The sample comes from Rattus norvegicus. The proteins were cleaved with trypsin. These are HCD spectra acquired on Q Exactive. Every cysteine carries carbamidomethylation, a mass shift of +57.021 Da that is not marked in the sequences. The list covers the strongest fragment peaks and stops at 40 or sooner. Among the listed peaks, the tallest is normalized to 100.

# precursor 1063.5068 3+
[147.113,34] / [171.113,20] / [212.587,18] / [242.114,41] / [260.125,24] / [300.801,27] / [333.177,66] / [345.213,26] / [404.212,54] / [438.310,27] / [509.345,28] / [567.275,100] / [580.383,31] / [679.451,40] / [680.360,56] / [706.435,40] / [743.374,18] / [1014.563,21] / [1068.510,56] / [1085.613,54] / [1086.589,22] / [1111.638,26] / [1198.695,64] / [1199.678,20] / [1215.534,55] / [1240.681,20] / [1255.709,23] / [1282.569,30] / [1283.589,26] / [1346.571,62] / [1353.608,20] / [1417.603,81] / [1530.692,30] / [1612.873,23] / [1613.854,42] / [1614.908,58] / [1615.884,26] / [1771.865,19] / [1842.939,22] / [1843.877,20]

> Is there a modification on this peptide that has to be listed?
Affirmative: deamidation on N8 and oxidation on M21.

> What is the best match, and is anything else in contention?
  KPVIAAVN[Deamidated]GYALGGGCELAMM[Oxidation]CDIIYAGEK [0.90]

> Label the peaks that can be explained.
| m/z | ion |
|---|---|
| 147.113 | y1 |
| 333.177 | y3 |
| 404.212 | y4 |
| 567.275 | y5 |
| 680.360 | y6 |
| 1068.510 | y9 |
| 1215.534 | y10 |
| 1346.571 | y11 |
| 1417.603 | y12 |
| 1530.692 | y13 |
| 438.310 | b4 |
| 509.345 | b5 |
| 580.383 | b6 |
| 679.451 | b7 |
| 1014.563 | b10 |
| 1085.613 | b11 |
| 1198.695 | b12 |
| 1255.709 | b13 |
| 1842.939 | b19 |
| 171.113 | int AV |